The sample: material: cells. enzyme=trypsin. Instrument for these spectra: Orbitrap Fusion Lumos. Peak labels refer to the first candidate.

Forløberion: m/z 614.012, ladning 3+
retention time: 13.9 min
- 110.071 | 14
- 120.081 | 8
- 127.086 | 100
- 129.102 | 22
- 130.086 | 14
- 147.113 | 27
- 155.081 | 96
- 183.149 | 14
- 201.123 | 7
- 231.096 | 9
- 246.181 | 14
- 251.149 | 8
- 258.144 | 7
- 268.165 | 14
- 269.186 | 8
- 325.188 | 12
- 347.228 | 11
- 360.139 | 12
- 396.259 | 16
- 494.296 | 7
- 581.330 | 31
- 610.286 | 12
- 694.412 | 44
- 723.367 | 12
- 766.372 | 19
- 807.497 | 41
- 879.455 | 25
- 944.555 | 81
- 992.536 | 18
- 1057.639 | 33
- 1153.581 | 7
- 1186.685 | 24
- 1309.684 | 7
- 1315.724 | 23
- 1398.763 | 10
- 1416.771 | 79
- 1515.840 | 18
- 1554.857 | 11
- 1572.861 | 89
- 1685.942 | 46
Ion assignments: 147.113 is y1+ +K; 246.181 is y2+ +V; 347.228 is y3+ +T; 494.296 is y4+ +F; 581.330 is y5+ +S; 694.412 is y6+ +I; 807.497 is y7+ +I; 944.555 is y8+ +H; 1057.639 is y9+ +L; 1186.685 is y10+ +E; 1315.724 is y11+ +E; 1416.771 is y12+ +T; 1515.840 is y13+ +V; 1572.861 is y14+ +G; 1685.942 is y15+ +L; 155.081 is b2+ +GP; 268.165 is b3+ +L; 325.188 is b4+ +G; 129.102 is y1-H2O+; 130.086 is y1-NH3+; 1398.763 is y12-H2O+; 1554.857 is y14-H2O+; 127.086 is a2+; 201.123 is int VT; 231.096 is int TE; 251.149 is int LH; 258.144 is int GVT; 360.139 is int TEE; 110.071 is Imm-H; 120.081 is Imm-F
Candidates: {"GPLGVTEELHIISFTVK": "99%"}
PTMs: none; Chemical formula: C85H138N20O25; Calculated mass: 1839.0142 Da; Bonds covered: 15 of 16; Precursor neutral mass: 1839.014 Da; Order not shown by the fragments: G1-P2